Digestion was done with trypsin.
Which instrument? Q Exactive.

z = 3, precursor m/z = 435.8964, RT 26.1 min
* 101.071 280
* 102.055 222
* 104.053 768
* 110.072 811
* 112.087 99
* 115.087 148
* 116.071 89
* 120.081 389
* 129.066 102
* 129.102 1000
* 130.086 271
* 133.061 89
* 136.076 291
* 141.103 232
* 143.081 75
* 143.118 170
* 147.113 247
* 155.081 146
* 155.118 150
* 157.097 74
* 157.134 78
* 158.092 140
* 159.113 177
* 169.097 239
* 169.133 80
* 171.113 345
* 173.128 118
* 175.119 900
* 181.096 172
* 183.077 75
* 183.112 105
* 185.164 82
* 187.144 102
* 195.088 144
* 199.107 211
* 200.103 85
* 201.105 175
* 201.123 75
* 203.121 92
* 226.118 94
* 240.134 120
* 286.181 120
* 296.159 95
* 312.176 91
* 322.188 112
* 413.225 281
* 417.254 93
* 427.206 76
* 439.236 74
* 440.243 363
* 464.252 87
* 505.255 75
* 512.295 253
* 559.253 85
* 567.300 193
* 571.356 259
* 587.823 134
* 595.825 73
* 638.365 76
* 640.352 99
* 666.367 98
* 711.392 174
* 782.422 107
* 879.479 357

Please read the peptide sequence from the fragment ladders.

Charge 3+ and m/z 435.8964 put the neutral mass of the precursor at 1304.667 Da.

y series, read from the C-terminus, starting from water plus a proton (19.018):
y1 175.119: +156.101 = R
y2 312.176: +137.057 = H
y3 413.225: +101.049 = T
y4 512.295: +99.070 = V
y5 640.352: +128.057 = Q
y6 711.392: +71.040 = A
y7 782.422: +71.030 = A
y8 879.479: +97.057 = P
Intact peptide (MH+) less the final y ion: 426.20 = a stretch that the mass alone does not identify

That gives (426.20 Da)PAAQVTHR; these steps do not settle the rest.

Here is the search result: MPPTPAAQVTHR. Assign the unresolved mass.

426.20 Da is MPPT, whose residues add up to 426.194.
The peptide's calculated mass is 1304.666 Da.

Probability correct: 99%
Peaks accounted for: 175.119 is y1, 312.176 is y2, 413.225 is y3, 512.295 is y4, 640.352 is y5, 711.392 is y6, 782.422 is y7, 879.479 is y8, 440.243 is y8++, 587.823 is y11++, 427.206 is b4, 158.092 is y1-NH3, 201.105 is a2, 240.134 is int(PAA), 296.159 is int(PPT), 464.252 is int(PPTPA), 101.071 is Q immonium, 104.053 is M immonium, 110.072 is H immonium, 112.087 is R-NH3 immonium